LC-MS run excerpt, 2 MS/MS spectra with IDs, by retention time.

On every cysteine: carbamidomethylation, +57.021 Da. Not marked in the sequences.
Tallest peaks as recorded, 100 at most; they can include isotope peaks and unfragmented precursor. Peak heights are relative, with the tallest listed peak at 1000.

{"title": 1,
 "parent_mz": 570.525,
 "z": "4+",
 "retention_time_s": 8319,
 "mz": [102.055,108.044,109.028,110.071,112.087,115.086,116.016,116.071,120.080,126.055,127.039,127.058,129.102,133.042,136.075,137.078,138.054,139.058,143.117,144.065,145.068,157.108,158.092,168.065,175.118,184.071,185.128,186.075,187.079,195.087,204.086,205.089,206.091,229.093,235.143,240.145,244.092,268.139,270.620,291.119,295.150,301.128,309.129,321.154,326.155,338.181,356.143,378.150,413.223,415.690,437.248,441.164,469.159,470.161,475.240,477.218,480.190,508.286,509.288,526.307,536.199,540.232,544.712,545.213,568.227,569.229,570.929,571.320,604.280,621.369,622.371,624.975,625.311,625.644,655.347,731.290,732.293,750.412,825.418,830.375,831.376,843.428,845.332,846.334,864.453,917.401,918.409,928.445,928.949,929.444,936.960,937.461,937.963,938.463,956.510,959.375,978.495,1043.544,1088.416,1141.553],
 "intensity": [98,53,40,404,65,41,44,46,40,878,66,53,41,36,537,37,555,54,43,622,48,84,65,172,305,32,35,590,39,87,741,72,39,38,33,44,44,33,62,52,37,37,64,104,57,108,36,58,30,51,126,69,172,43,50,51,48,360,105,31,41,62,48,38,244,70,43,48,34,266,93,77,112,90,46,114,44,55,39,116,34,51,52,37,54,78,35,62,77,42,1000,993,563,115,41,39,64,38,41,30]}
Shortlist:
  RQQLESTISPEEYHR with O-linked sugar of composition HexNAc2 (+406.159 Da); the site is not settled (90%)
Peak assignments:
ion	m/z
Y0++	936.960
Y0++ iso1	937.461
ox HexNAc	204.086
ox HexNAc fragment	144.065
ox HexNAc-H2O	186.075
Y0++ iso2	937.963
ox HexNAc fragment	138.054
imm Y	136.075
imm H	110.071
y1	175.118
ox HexNAc-2H2O	168.065
y6	830.375
Y0++ iso3	938.463
Y0+++ iso1	625.311
imm E	102.055
Y0+++ iso2	625.644
y1-H2O	157.108
y7	917.401
Y0+++	624.975
ox HexNAc iso1	205.089
imm R-NH3	112.087
y1-NH3	158.092
ox HexNAc fragment iso1	139.058
b7	843.428
y6++	415.690
y3	475.240
ox HexNAc fragment iso1	145.068
b5	655.347
b8	956.510
ox HexNAc-H2O iso1	187.079
b7-H2O	825.418
b9	1043.544
imm Y iso1	137.078
internal YH	301.128
y2-NH3	295.150
internal PEE	356.143
y7 iso1	918.409
y6 iso1	831.376
y4	604.280
b2-NH3	268.139
b4	526.307
b3	413.223

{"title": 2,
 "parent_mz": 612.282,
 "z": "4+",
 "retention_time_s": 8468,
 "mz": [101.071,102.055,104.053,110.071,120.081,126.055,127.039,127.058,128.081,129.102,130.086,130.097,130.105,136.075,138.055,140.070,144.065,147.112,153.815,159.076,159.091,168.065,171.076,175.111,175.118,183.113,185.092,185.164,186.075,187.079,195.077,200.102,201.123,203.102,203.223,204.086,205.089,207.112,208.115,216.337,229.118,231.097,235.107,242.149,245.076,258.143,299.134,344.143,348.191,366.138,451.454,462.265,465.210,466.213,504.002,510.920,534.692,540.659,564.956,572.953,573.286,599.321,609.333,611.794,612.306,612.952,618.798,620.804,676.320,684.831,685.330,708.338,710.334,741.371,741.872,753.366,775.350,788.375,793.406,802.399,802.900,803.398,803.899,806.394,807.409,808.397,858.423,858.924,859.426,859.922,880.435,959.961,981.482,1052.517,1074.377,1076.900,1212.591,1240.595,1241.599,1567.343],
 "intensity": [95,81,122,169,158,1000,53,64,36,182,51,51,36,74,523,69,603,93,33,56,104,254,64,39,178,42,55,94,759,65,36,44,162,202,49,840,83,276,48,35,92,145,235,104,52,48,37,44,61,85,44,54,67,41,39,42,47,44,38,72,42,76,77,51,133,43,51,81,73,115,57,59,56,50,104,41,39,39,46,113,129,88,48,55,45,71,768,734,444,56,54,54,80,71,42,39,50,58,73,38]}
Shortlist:
  SFIQSTATSGHHSISR and O-linked sugar of composition HexNAc2Hex2 (+730.264 Da), position not fixed by the fragments (90%)
Peak assignments:
ion	m/z
ox HexNAc	204.086
Y0++	858.423
ox HexNAc-H2O	186.075
Y0++ iso1	858.924
ox HexNAc fragment	144.065
ox HexNAc fragment	138.055
Y0++ iso2	859.426
a2	207.112
ox HexNAc-2H2O	168.065
b2	235.107
y1	175.118
imm H	110.071
internal SI	201.123
imm F	120.081
y13++	684.831
internal IQ	242.149
imm Q	101.071
ox HexHexNAc	366.138
ox HexNAc iso1	205.089
y12++	620.804
y9	981.482
y5	599.321
y13-NH3++	676.320
y12 iso1	1241.599
y10	1052.517
ox HexNAc-H2O iso1	187.079
b3	348.191
y12	1240.595
y13++ iso1	685.330
Y0++ iso3	859.922
y15-NH3++	806.394
Y1++	959.961
y8	880.435
y4	462.265
y14++	741.371
a2 iso1	208.115
y7	793.406
internal SI-H2O	183.113

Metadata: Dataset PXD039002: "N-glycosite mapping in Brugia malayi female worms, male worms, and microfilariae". The sample is from Brugia malayi. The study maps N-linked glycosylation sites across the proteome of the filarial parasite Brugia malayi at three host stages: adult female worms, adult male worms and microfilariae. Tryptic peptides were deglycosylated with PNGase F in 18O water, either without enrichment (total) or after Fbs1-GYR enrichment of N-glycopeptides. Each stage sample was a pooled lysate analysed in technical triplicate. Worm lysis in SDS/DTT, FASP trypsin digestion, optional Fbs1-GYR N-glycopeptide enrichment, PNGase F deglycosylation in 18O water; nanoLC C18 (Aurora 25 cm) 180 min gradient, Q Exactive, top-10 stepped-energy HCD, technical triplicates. Experimental condition: material: whole worms; time: adult male; treatment: PNGase F deglycosylation in 18O water; extract: total tryptic peptides (no enrichment). Digested with trypsin. Which instrument? Q Exactive.